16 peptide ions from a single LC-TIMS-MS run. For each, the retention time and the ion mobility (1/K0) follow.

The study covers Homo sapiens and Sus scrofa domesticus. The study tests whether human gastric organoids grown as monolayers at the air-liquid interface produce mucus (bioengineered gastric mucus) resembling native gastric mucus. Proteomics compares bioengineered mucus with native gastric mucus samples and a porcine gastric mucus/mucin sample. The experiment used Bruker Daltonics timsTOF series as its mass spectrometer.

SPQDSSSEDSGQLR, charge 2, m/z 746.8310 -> 1/K0 0.936, RT 9.2 min
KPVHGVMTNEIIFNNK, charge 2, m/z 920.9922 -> 1/K0 1.083, RT 31.0 min
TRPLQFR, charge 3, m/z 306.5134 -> 1/K0 0.652, RT 14.3 min
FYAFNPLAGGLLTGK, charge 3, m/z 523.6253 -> 1/K0 0.826, RT 59.3 min
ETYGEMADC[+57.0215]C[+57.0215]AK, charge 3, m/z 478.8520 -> 1/K0 0.766, RT 16.3 min
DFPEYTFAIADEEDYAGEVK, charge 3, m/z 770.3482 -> 1/K0 0.942, RT 53.4 min
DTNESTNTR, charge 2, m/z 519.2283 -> 1/K0 0.810, RT 1.7 min
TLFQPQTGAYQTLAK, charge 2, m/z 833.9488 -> 1/K0 1.034, RT 37.6 min
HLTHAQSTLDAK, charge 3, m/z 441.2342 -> 1/K0 0.789, RT 8.0 min
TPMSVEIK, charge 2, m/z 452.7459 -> 1/K0 0.772, RT 21.0 min
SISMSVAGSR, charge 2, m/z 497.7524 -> 1/K0 0.776, RT 18.3 min
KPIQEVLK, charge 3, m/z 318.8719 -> 1/K0 0.628, RT 15.2 min
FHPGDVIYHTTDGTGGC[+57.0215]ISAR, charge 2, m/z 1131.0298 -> 1/K0 1.160, RT 32.2 min
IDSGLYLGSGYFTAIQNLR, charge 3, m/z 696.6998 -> 1/K0 0.915, RT 61.7 min
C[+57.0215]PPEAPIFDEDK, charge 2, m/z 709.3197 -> 1/K0 0.923, RT 28.8 min
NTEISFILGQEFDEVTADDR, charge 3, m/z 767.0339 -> 1/K0 0.876, RT 64.2 min